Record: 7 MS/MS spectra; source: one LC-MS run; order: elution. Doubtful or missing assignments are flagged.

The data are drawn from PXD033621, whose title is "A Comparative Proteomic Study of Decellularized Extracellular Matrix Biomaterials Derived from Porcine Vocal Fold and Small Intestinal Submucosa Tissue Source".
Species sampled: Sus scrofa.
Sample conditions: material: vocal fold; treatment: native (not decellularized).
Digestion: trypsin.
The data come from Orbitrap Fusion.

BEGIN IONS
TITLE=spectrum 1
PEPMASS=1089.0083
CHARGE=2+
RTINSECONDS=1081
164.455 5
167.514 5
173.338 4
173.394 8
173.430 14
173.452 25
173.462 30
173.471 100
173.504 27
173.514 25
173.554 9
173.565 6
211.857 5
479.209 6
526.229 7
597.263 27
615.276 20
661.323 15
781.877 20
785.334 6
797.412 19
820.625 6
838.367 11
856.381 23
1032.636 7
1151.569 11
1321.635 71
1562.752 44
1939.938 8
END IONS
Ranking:
1. GETGAAGAP[Oxidation]GAP[Oxidation]GPP[Oxidation]GSP[Oxidation]GPAGPTGK | 30%
Peak labels: 526.229 [b7-H2O], 597.263 [b8-H2O], 615.276 [b8], 661.323 [y15(2+)], 781.877 [y18(2+)], 785.334 [b10], 797.412 [y9], 838.367 [b11-H2O], 856.381 [b11], 1151.569 [y13], 1321.635 [y15], 1562.752 [y18]

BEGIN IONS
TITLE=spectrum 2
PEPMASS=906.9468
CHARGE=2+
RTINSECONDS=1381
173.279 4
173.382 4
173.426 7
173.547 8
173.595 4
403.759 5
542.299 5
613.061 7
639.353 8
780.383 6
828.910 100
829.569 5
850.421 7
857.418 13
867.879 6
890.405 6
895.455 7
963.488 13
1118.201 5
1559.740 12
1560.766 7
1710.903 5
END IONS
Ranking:
1. VGPP[Oxidation]GPSGNAGPP[Oxidation]GPP[Oxidation]GPAGK | 30%
Peak labels: 542.299 [y6], 639.353 [y7], 780.383 [y18(2+)], 828.910 [y19(2+)], 850.421 [b10], 857.418 [y20(2+)], 890.405 [b11-NH3], 963.488 [y11], 1559.740 [y18]

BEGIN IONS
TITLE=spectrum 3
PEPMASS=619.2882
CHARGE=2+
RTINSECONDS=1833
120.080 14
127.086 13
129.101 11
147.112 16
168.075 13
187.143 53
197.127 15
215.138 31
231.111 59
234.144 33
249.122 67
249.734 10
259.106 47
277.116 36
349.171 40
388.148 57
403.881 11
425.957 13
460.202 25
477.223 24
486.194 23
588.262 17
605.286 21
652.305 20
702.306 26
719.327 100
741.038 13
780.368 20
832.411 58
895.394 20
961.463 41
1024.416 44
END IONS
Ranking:
1. EFEINQQN[Deamidated]SK | 98%
Peak labels: 120.080 [imm F], 129.101 [y1-H2O], 147.112 [y1], 234.144 [y2], 249.122 [a2], 259.106 [b2-H2O], 277.116 [b2], 349.171 [y3], 388.148 [b3-H2O], 460.202 [y4-NH3], 477.223 [y4], 486.194 [internal NQQN[Deamidated]], 588.262 [y5-NH3], 605.286 [y5], 702.306 [y6-NH3], 719.327 [y6], 832.411 [y7], 961.463 [y8]

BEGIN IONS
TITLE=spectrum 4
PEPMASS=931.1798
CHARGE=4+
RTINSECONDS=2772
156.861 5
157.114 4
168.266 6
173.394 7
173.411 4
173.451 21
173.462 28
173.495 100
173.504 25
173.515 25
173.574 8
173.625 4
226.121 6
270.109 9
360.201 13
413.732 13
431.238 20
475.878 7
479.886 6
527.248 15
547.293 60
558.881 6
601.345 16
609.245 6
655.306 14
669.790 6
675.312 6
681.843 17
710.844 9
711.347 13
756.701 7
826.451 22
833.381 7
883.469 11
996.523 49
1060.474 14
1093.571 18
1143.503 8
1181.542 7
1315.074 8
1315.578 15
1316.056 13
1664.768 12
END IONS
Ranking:
1. AGDP[Oxidation]GLQGPAGP[Oxidation]P[Oxidation]GEKGEPGEDGPSGPDGPP[Oxidation]GPQGLAGQR | 10%
2. AGDP[Oxidation]GLQGP[Oxidation]AGPP[Oxidation]GEKGEPGEDGPSGPDGPP[Oxidation]GPQGLAGQR | 10%
3. AGDP[Oxidation]GLQGPAGP[Oxidation]PGEKGEP[Oxidation]GEDGPSGPDGPP[Oxidation]GPQGLAGQR | 10%
4. AGDP[Oxidation]GLQGP[Oxidation]AGPPGEKGEP[Oxidation]GEDGPSGPDGPP[Oxidation]GPQGLAGQR | 10%
Peak labels, assuming the first: 226.121 [internal PQ], 270.109 [internal DGP], 360.201 [y3], 413.732 [y8(2+)], 431.238 [y4], 527.248 [b6], 547.293 [y11(2+)], 601.345 [y6], 655.306 [b7], 681.843 [y14(2+)], 826.451 [y8], 883.469 [y9], 996.523 [y10], 1093.571 [y11], 1143.503 [b25-NH3(2+)], 1315.074 [b29(2+)], 1315.578 [b29(2+) isotope]

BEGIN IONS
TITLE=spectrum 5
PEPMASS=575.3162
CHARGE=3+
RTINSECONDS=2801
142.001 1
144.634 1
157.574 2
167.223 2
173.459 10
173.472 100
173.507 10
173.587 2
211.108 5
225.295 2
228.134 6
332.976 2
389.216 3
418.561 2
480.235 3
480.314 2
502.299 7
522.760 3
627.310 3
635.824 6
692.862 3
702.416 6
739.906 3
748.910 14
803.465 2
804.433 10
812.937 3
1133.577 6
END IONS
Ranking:
1. VQLLHSQN[Deamidated]TSLINQK | 80%
2. VQLLHSQ[Deamidated]NTSLINQK | 15%
Peak labels, assuming the first: 211.108 [b2-NH3], 228.134 [b2], 389.216 [y3], 502.299 [y4], 627.310 [y11-NH3(2+)], 635.824 [y11(2+)], 702.416 [y6], 739.906 [y13-H2O(2+)], 748.910 [y13(2+)], 803.465 [y7], 812.937 [y14(2+)], 1133.577 [y10]

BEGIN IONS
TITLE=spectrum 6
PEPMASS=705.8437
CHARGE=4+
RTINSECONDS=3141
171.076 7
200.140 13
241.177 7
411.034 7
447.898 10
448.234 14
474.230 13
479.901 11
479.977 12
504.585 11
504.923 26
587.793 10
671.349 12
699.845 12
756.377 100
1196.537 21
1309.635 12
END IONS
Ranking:
1. GEQGPAGPP[Oxidation]GFQGLP[Oxidation]GPAGTAGEVGKP[Oxidation]GER | 35%
Peak labels: 171.076 [internal P[Oxidation]G], 447.898 [y14(3+)], 448.234 [y14(3+) isotope], 474.230 [y4], 504.585 [y16(3+)], 671.349 [y14(2+)], 699.845 [y15(2+)], 756.377 [y16(2+)], 1196.537 [b13], 1309.635 [b14]

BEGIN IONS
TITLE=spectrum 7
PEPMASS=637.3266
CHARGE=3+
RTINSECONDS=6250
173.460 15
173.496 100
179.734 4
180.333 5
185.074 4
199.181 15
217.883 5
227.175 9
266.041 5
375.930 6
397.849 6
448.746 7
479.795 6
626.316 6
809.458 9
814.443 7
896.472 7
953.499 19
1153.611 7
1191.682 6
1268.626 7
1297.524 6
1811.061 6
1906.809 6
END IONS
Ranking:
1. LLDNWDSLGSTFTK[Carboxymethyl]VR | 35%
Peak labels: 199.181 [a2], 227.175 [b2], 448.746 [y7(2+)], 626.316 [y11-NH3(2+)], 809.458 [y6], 896.472 [y7], 953.499 [y8], 1153.611 [y10], 1268.626 [y11]